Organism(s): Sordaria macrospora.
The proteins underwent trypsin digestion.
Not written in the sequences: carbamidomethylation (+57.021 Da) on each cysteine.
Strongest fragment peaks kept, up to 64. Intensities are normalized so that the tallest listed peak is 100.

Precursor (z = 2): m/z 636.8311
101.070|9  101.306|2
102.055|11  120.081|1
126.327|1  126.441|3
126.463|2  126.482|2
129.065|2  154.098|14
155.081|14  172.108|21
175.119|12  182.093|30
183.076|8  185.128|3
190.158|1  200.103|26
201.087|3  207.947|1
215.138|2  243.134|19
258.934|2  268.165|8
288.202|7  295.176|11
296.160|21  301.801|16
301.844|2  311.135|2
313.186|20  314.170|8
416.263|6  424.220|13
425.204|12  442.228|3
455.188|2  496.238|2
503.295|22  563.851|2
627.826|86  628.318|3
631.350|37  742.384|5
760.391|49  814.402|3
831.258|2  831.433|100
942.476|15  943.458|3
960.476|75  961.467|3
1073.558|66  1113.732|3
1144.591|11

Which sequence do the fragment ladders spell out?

Precursor (2+) at m/z 636.8311: neutral mass 1271.648 Da.

y ladder, read from the C-terminal end, beginning with water plus a proton (19.018):
y1 175.119: +156.101 = R
y2 288.202: +113.083 = L/I
y3 416.263: +128.061 = Q
y4 503.295: +87.032 = S
y5 631.350: +128.055 = Q
y6 760.391: +129.041 = E
y7 831.433: +71.042 = A
y8 960.476: +129.043 = E
y9 1073.558: +113.082 = L/I
y10 1144.591: +71.033 = A
Whole peptide (MH+) minus the last y ion: 128.06 = Q

b series, read from the N-terminus, beginning at a proton (1.007):
b2 200.103: +199.096 = possibly A + Q
b3 313.186: +113.083 = L/I
b4 442.228: +129.042 = E

With a calculated mass of 1271.647 Da, QALEAEQSQLR is the matched peptide. The steps do not tell L from I, so the letters chosen there are not shown by the ladders.

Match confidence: very strong, 99%
What each peak is: y_1 (175.119), y_2 (288.202), y_3 (416.263), y_4 (503.295), y_5 (631.350), y_6 (760.391), y_7 (831.433), y_8 (960.476), y_9 (1073.558), y_10 (1144.591), b_2 (200.103), b_3 (313.186), b_4 (442.228), y_6-18 (742.384), y_7-17 (814.402), y_8-18 (942.476), y_8-17 (943.458), b_2-18 (182.093), b_2-17 (183.076), b_3-18 (295.176), b_3-17 (296.160), b_4-18 (424.220), b_4-17 (425.204), b_5-17 (496.238), a_1 (101.070), a_2 (172.108), precursor-18^2 (627.826), precursor-17^2 (628.318), internal AL (185.128), internal EA (201.087), internal LE-28 (215.138), internal LE (243.134), internal ALE (314.170), immonium E (102.055)